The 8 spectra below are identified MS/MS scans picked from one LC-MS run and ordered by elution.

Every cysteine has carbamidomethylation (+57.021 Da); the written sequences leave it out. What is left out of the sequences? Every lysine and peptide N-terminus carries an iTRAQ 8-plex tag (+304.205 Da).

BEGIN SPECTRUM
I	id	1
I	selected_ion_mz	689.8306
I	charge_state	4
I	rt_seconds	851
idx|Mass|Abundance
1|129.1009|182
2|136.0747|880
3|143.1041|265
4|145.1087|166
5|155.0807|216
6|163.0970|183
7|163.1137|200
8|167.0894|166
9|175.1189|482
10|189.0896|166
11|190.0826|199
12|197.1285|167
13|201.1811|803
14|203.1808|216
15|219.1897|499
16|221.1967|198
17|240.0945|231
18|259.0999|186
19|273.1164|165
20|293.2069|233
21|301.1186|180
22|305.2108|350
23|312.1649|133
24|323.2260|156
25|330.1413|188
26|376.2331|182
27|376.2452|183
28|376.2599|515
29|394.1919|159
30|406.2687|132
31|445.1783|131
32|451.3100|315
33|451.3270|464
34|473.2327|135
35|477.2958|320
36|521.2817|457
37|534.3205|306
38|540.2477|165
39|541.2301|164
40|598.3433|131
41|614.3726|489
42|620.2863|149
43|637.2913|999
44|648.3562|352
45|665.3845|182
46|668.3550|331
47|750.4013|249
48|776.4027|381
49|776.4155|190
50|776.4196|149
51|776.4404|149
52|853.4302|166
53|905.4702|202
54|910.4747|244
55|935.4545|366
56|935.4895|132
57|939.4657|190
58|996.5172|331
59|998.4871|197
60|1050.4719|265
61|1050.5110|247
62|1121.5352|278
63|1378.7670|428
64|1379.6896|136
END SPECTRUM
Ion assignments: 136.0747 -> imm. Y, 175.1189 -> y(1), 273.1164 -> y(2)-NH3, 305.2108 -> whole tag, 330.1413 -> SGNA internal, 376.2452 -> b(1), 477.2958 -> b(2), 534.3205 -> b(3), 540.2477 -> y(4), 637.2913 -> y(5), 648.3562 -> b(4), 776.4196 -> b(5), 935.4545 -> y(8), 939.4657 -> b(6), 996.5172 -> b(7)
Possible sequences: {"ATGNQYGPVDSGNAANGQIPSYDR": 0.90}
Error: -6.2 ppm
Backbone bonds with an ion: 11 of 23
Precursor neutral mass: 2755.293 Da

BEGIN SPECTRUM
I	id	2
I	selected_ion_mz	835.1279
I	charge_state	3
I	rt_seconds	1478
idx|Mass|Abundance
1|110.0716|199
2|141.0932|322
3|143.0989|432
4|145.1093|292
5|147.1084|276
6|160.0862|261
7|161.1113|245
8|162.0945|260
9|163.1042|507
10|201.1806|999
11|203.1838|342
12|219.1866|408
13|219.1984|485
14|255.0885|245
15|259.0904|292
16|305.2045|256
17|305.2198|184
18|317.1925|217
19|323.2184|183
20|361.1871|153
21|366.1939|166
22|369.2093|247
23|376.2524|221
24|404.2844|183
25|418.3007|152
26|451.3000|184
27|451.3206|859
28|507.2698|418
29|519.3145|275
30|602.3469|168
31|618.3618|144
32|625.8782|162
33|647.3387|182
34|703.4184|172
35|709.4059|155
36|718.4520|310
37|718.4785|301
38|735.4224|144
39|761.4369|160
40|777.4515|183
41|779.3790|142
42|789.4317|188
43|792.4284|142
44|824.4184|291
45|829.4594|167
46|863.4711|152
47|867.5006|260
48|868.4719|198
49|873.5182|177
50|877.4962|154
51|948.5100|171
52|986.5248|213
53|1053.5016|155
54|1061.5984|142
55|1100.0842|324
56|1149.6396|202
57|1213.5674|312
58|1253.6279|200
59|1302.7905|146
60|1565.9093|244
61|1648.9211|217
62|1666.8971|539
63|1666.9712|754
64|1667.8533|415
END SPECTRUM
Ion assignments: 404.2844 -> b(1), 451.3206 -> y(1), 519.3145 -> b(2), 625.8782 -> b(6)^2, 703.4184 -> b(4), 709.4059 -> y(3), 824.4184 -> y(4), 829.4594 -> p-NH3^3, 948.5100 -> y(11)-H2O^2, 1053.5016 -> y(6), 1253.6279 -> y(8), 1565.9093 -> b(9)
Possible sequences: {"VDAIKDSLDNDEEK": 0.99}
Error: +1.5 ppm
Backbone bonds with an ion: 9 of 13
Precursor neutral mass: 2502.362 Da

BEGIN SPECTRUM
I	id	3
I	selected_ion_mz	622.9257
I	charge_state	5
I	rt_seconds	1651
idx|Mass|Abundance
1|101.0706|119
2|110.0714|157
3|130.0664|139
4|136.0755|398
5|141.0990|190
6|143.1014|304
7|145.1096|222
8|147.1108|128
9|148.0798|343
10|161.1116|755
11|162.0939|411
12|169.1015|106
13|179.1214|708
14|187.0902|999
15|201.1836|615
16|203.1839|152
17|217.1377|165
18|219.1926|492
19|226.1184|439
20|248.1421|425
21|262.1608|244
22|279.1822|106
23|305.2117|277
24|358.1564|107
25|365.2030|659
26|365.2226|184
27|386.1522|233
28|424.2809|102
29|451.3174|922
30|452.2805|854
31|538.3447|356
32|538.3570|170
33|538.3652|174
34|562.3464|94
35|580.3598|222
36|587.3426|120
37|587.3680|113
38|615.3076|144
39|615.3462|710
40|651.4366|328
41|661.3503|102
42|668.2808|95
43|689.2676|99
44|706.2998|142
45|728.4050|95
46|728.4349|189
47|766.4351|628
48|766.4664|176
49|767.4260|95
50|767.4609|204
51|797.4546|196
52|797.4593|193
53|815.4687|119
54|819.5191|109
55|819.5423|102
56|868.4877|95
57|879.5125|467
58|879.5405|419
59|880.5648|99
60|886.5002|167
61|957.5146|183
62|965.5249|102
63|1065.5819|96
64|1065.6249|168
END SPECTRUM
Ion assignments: 101.0706 -> imm. Q, 110.0714 -> imm. H, 136.0755 -> imm. Y, 305.2117 -> whole tag, 386.1522 -> PQC internal, 424.2809 -> a(1), 451.3174 -> y(1), 452.2805 -> b(1), 538.3447 -> y(2), 587.3426 -> a(2), 615.3462 -> b(2), 651.4366 -> y(3), 728.4349 -> b(3), 797.4546 -> b(4)-H2O, 815.4687 -> b(4), 819.5191 -> y(5), 868.4877 -> b(5)-H2O, 886.5002 -> b(5)
Possible sequences: {"FYLSAAPQCPFPDHNQNPALSK": 0.90}
Error: +0.5 ppm
Backbone bonds with an ion: 9 of 21
Precursor neutral mass: 3109.592 Da

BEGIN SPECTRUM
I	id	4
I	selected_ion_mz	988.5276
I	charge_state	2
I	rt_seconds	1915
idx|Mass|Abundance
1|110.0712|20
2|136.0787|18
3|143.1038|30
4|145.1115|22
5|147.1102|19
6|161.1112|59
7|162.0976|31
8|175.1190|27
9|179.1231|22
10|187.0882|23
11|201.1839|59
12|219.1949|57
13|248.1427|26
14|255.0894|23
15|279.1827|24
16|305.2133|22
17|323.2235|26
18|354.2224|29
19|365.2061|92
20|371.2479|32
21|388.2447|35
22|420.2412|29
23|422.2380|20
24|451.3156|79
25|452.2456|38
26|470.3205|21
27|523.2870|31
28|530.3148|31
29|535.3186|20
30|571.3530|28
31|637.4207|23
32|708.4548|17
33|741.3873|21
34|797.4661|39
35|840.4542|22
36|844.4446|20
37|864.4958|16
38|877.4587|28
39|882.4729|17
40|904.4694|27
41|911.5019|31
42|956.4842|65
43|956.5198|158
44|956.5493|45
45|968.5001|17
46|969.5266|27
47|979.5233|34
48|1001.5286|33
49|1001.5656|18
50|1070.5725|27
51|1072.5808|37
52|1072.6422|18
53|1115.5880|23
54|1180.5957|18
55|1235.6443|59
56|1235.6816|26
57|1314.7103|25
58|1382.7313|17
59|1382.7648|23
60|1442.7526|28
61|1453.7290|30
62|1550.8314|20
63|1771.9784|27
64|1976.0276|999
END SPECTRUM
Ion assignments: 175.1190 -> y(1), 305.2133 -> whole tag, 452.2456 -> b(1), 523.2870 -> b(2), 571.3530 -> y(5), 741.3873 -> b(4), 797.4661 -> y(7), 840.4542 -> b(5)-CH4SO, 904.4694 -> b(5), 956.5198 -> p-CH4SO^2, 979.5233 -> p-H2O^2, 1001.5286 -> y(9), 1072.5808 -> y(10), 1115.5880 -> b(8)-CH4SO, 1235.6443 -> y(11), 1382.7313 -> y(12), 1453.7290 -> y(13), 1976.0276 -> p
Possible sequences: {"M(ox)AAFYAGFPETVPVR": 0.90}
Error: +11.4 ppm
Backbone bonds with an ion: 9 of 14
Precursor neutral mass: 1975.041 Da

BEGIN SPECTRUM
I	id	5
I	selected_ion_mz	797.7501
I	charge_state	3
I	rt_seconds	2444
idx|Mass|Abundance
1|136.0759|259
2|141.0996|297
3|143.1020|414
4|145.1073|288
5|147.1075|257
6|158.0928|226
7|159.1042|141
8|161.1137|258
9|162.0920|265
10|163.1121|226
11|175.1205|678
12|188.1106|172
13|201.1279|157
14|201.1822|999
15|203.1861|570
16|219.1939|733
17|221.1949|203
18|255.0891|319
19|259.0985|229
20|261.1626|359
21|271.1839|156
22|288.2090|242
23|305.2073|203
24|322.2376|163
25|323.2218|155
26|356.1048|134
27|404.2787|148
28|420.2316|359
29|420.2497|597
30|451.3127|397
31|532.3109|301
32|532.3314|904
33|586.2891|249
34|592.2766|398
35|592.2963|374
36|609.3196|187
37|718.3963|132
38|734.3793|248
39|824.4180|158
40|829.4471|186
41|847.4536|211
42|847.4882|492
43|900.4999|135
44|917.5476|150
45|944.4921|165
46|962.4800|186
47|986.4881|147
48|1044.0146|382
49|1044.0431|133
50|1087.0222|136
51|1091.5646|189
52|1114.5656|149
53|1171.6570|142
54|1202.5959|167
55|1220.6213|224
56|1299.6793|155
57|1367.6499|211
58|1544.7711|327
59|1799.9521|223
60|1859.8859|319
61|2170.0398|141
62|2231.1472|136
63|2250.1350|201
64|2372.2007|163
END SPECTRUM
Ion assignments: 158.0928 -> y(1)-NH3, 175.1205 -> y(1), 420.2316 -> b(1), 532.3314 -> y(4), 592.2963 -> b(3), 734.3793 -> y(6), 829.4471 -> y(7)-H2O, 944.4921 -> y(8)-H2O, 962.4800 -> y(8), 986.4881 -> y(14)^2, 1044.0146 -> b(13)-NH3^2, 1171.6570 -> b(5), 1202.5959 -> y(10)-H2O, 1367.6499 -> y(11), 1544.7711 -> b(8), 1799.9521 -> y(12), 1859.8859 -> b(11)
Possible sequences: {"DGDKFEEDISDMIIR": 0.99}
Error: +1.5 ppm
Backbone bonds with an ion: 9 of 14
Precursor neutral mass: 2390.228 Da

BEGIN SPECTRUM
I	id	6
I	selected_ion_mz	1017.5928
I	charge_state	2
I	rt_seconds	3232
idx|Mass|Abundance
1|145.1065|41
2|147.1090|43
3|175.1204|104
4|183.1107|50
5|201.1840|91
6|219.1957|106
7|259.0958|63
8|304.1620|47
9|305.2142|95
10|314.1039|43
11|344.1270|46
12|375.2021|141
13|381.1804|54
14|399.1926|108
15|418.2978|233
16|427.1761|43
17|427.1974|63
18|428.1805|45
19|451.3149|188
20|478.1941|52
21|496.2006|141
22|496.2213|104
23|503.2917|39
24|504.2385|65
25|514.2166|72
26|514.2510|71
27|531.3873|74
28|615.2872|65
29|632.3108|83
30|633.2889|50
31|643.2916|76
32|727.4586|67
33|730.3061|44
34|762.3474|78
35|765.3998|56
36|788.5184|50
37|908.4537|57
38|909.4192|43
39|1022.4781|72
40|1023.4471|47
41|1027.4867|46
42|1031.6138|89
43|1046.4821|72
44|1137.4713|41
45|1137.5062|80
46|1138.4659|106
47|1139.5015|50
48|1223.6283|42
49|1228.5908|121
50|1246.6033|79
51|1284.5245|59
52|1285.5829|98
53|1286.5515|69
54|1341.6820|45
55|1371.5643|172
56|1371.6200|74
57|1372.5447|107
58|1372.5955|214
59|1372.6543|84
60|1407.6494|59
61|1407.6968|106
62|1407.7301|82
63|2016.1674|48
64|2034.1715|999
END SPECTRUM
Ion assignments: 305.2142 -> whole tag, 418.2978 -> b(1), 451.3149 -> y(1), 531.3873 -> b(2), 727.4586 -> y(3), 788.5184 -> b(5), 1031.6138 -> b(7), 2034.1715 -> p
Possible sequences: {"LLSGLQDFEYLK": 0.90}
Error: +2.6 ppm
Backbone bonds with an ion: 6 of 11
Precursor neutral mass: 2033.171 Da

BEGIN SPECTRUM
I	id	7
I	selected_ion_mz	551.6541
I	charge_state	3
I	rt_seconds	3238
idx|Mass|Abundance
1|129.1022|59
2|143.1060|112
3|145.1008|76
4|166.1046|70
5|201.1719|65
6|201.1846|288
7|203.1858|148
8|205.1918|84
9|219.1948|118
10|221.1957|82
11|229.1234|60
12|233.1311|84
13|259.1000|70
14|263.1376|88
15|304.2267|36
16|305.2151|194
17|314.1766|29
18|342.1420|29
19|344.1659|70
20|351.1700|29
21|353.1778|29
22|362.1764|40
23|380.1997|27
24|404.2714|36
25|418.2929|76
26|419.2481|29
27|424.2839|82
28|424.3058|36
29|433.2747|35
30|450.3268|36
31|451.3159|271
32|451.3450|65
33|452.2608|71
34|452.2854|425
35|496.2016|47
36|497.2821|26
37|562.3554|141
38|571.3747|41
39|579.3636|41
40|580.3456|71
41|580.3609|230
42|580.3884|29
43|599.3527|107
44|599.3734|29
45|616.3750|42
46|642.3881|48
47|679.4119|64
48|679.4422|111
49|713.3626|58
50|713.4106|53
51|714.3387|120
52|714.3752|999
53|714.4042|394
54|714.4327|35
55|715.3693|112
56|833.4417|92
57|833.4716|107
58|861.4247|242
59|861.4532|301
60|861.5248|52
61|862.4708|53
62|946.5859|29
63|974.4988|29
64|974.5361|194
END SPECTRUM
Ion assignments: 305.2151 -> whole tag, 424.2839 -> a(1), 451.3159 -> y(1), 452.2854 -> b(1), 562.3554 -> y(2)-H2O, 580.3609 -> y(2), 599.3527 -> b(2), 679.4422 -> y(3), 714.3752 -> b(3), 861.4532 -> b(4), 974.5361 -> b(5)
Possible sequences: {"FFDFLVEK": 0.99}
Error: -1.8 ppm
Backbone bonds with an ion: 7 of 7
Precursor neutral mass: 1651.940 Da

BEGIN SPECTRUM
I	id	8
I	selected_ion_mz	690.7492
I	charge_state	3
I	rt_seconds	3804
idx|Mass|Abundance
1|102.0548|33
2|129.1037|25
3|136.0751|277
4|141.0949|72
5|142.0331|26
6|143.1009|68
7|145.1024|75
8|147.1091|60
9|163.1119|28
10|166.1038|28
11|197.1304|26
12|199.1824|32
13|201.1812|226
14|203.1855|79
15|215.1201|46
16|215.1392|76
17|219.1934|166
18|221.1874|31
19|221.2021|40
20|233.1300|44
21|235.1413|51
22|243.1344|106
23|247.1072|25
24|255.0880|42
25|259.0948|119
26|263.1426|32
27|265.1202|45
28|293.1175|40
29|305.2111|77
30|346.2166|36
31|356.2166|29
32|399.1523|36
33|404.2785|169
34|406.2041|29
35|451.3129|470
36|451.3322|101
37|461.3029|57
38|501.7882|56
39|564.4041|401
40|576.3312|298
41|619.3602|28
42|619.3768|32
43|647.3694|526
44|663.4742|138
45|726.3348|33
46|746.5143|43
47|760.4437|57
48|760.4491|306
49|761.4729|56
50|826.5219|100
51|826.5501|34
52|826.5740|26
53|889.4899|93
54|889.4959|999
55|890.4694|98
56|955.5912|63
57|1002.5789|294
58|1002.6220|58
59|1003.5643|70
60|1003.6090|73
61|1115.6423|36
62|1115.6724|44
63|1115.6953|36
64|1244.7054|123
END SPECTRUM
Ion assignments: 102.0548 -> imm. E, 136.0751 -> imm. Y, 215.1392 -> IE-CO internal, 243.1344 -> IE internal, 305.2111 -> whole tag, 356.2166 -> IEI internal, 404.2785 -> b(1), 451.3129 -> y(1), 461.3029 -> b(2), 564.4041 -> y(2), 576.3312 -> b(3), 619.3768 -> a(4), 647.3694 -> b(4), 663.4742 -> y(3), 760.4491 -> b(5), 826.5219 -> y(4), 889.4959 -> b(6), 955.5912 -> y(5), 1002.5789 -> b(7), 1115.6724 -> b(8), 1244.7054 -> b(9)
Possible sequences: {"VGDAIEILEYVLK": 0.99}
Error: +1.2 ppm
Backbone bonds with an ion: 12 of 12
Precursor neutral mass: 2069.226 Da

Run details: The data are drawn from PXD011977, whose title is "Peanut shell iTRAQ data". The sample derives from Arachis hypogaea. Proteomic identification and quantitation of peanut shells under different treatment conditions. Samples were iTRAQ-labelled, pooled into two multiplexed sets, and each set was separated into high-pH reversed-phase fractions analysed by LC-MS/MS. Proteolytic enzyme: trypsin. Acquisition was done on TripleTOF 5600.